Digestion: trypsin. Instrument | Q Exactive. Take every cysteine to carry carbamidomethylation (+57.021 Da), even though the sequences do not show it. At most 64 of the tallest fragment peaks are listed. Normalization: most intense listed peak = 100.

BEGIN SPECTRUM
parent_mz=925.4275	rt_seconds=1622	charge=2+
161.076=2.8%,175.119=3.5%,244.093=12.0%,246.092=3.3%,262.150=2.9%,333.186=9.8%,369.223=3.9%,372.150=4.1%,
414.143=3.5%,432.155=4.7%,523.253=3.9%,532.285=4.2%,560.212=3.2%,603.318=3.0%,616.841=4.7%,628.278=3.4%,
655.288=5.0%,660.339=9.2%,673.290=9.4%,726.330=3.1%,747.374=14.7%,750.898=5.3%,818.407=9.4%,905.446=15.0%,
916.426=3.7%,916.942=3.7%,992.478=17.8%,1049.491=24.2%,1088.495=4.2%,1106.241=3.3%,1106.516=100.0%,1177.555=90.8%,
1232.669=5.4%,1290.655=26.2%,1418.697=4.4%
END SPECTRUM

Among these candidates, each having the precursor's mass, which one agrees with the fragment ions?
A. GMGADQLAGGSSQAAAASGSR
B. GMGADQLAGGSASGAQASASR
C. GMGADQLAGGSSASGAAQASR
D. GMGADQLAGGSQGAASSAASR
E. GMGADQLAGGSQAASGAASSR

Answer: C, GMGADQLAGGSSASGAAQASR.

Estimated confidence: confident
Fragment assignments: 175.119 y1; 262.150 y2; 333.186 y3; 532.285 y5; 603.318 y6; 660.339 y7; 747.374 y8; 818.407 y9; 905.446 y10; 992.478 y11; 1049.491 y12; 1106.516 y13; 1177.555 y14; 1290.655 y15; 1418.697 y16; 246.092 b3; 432.155 b5; 560.212 b6; 673.290 b7; 1088.495 y13-H2O; 414.143 b5-H2O; 655.288 b7-H2O; 726.330 b8-H2O; 161.076 a2; 916.426 precursor-H2O²⁺; 244.093 DQ internal; 372.150 GADQ internal